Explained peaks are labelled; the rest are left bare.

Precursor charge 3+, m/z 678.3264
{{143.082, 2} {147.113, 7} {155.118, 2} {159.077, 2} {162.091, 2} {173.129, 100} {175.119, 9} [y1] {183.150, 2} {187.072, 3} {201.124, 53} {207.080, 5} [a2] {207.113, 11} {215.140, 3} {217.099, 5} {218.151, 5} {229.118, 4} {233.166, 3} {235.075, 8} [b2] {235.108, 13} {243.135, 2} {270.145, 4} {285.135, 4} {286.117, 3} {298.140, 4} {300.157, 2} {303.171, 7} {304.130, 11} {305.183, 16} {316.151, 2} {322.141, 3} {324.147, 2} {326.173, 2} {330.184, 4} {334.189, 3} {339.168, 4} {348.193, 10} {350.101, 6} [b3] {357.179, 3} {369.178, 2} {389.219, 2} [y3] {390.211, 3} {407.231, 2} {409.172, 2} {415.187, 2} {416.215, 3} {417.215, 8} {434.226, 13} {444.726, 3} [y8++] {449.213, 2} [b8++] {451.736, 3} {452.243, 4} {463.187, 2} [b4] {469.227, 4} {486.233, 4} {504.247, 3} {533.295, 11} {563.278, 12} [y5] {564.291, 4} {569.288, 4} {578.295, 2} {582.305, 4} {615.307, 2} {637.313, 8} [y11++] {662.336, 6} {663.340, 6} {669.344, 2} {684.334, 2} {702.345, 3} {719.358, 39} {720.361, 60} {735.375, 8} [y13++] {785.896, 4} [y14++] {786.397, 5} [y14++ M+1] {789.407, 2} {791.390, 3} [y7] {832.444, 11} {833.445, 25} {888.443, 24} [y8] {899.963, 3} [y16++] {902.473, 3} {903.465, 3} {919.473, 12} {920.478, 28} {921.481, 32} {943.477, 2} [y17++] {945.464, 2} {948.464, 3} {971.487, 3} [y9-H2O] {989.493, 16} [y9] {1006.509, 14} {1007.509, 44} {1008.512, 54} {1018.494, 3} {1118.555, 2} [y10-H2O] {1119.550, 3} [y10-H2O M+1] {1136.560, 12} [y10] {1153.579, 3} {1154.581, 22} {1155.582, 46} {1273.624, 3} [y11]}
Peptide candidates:
1. M(ox)SDLTPVHFTPLDSSVDR	99%
PTMs: oxidation on M1
Calculated mass: 2031.9572 Da
Bonds covered: 13 of 17
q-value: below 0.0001
Protein match: Nitric oxide synthase-interacting protein (NOSIP, Q9Y314)
Protein positions: 194-211
Measured neutral mass: 2031.957 Da
Residues the ladder does not order: P6-V7, L12-D13, V16-D17
Likely interfering peptide: SLFSSIGEVESAK/2 at m/z 677.35, with 147.11: y1, 201.12: b2, 218.15: y2, 305.18: y3, 348.19: b3, 434.23: y4, 533.30: y5, 662.34: y6, 719.36: y7, 832.44: y8, 919.47: y9, 920.48: b9, 1006.51: y10, 1153.58: y11

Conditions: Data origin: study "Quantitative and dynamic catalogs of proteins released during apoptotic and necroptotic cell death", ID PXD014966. The biological source of the sample is Homo sapiens. Recorded for this sample: time: 3 h; method: label-free. The enzyme used for digestion was trypsin. Fragment ions were generated by HCD.